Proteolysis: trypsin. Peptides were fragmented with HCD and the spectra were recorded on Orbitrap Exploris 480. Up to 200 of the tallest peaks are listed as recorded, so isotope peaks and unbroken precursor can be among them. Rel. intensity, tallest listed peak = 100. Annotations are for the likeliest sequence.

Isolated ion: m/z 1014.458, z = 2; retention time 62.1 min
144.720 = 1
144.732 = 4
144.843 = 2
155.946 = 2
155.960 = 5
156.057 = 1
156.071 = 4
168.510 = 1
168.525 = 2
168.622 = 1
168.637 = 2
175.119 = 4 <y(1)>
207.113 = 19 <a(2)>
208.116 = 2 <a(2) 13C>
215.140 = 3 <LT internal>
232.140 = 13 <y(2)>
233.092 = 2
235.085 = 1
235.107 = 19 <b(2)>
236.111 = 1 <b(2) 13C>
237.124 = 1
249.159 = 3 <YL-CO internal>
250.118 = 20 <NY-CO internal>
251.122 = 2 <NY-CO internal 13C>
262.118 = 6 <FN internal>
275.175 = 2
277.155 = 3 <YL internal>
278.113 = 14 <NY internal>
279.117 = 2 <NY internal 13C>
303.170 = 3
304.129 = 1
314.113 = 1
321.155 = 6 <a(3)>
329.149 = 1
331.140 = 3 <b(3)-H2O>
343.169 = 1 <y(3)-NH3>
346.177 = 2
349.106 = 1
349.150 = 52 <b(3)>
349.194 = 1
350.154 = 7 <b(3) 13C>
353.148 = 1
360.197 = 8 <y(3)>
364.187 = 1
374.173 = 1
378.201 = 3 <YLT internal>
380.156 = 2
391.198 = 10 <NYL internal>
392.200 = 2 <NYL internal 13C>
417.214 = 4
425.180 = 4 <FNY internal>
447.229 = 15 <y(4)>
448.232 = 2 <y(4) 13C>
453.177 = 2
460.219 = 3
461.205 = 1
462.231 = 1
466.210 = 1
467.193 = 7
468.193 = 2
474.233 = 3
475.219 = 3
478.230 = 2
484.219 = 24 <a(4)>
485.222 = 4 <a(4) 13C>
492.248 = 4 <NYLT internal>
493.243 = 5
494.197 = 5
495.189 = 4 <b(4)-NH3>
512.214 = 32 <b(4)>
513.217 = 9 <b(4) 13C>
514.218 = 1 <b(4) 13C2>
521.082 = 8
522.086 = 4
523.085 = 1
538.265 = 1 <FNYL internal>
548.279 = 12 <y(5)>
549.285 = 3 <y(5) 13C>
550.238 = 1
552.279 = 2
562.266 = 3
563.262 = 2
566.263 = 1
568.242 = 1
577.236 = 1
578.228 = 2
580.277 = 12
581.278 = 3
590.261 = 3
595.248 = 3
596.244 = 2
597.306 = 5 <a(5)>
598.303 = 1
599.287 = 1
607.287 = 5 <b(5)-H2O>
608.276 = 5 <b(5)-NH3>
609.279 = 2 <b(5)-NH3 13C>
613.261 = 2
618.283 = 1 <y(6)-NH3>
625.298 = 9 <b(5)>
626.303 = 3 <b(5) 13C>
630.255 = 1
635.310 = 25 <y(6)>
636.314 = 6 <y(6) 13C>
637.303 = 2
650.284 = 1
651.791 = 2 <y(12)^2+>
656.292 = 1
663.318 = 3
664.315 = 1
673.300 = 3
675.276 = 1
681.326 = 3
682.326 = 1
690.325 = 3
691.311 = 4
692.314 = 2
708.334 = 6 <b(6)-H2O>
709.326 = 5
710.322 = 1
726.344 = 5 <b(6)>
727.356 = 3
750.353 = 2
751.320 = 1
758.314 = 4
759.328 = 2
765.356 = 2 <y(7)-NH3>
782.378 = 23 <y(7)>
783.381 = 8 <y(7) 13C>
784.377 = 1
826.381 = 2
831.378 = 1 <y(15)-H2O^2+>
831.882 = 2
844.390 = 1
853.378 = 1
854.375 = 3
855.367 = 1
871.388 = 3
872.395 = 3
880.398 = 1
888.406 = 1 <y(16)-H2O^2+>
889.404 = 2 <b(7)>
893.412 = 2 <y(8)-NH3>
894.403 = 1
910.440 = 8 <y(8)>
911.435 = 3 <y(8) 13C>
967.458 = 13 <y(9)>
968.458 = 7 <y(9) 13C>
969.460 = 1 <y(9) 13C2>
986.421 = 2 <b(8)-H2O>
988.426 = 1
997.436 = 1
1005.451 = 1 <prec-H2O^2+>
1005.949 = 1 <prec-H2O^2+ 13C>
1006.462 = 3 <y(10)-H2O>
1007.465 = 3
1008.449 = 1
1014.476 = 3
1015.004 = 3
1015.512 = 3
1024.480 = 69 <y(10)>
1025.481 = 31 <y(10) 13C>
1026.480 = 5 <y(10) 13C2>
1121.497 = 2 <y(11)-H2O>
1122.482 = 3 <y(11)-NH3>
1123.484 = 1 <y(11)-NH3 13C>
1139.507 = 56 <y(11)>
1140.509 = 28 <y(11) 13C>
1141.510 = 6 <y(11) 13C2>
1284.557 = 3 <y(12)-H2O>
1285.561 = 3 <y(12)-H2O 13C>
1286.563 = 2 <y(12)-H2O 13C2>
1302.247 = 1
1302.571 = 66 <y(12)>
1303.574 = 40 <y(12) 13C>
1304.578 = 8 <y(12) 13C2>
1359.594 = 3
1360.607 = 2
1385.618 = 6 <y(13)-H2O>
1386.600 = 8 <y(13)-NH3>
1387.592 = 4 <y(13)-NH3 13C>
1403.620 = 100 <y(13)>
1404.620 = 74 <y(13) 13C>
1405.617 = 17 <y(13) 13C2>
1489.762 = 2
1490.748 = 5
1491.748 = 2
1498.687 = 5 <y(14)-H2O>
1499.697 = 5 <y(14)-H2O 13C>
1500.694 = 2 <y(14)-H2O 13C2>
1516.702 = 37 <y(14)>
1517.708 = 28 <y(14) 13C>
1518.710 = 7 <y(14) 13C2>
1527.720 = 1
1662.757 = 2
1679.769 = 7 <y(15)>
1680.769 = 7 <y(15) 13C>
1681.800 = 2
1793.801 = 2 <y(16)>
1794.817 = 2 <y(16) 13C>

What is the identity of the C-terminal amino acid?
Arginine, i.e. R.

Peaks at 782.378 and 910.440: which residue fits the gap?
They sit 128.062 apart, and that matches glutamine (Q) (residue mass 128.059).

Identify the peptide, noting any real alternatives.
SFNYLTYDGGQFSTSQGR (confidence 99%)